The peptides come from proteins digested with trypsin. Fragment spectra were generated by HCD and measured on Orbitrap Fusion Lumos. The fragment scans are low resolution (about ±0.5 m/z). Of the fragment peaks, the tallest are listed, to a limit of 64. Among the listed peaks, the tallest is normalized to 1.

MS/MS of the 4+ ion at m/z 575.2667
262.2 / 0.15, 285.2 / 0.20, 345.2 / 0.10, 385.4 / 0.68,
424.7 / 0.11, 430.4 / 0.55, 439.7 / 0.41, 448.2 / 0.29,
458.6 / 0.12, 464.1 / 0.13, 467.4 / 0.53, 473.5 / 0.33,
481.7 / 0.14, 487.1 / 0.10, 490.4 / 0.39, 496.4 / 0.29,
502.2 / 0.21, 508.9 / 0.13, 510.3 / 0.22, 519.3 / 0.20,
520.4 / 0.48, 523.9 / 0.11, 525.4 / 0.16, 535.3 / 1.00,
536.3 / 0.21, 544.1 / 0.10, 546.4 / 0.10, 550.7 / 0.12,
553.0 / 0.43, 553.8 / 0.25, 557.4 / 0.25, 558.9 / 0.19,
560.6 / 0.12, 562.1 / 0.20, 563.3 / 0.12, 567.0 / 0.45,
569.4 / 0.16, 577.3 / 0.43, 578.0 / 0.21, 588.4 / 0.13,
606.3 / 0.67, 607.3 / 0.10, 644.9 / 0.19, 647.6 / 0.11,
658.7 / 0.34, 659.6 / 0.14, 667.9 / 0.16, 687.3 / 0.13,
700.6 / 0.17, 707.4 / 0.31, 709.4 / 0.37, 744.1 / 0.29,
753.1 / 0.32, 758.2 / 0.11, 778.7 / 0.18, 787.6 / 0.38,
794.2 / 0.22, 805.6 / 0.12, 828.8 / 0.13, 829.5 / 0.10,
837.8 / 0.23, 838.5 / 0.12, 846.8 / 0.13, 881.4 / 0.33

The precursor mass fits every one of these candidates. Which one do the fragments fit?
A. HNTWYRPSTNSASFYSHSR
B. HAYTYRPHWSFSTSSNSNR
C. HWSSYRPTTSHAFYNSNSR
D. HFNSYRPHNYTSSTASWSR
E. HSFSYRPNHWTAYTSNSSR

D, HFNSYRPHNYTSSTASWSR.

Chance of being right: 99%
Matched peaks: 535.3 = y4, 385.4 = b9+++, 606.3 = y5, 520.4 = b8++, 577.3 = b9++, 439.7 = b10+++, 709.4 = b11++, 658.7 = b10++, 881.4 = y8, 473.5 = b11+++, 753.1 = b12++, 707.4 = y6, 448.2 = y3, 536.3 = y4 isotope, 285.2 = b2, 262.2 = y2, 846.8 = b14++, 607.3 = y5 isotope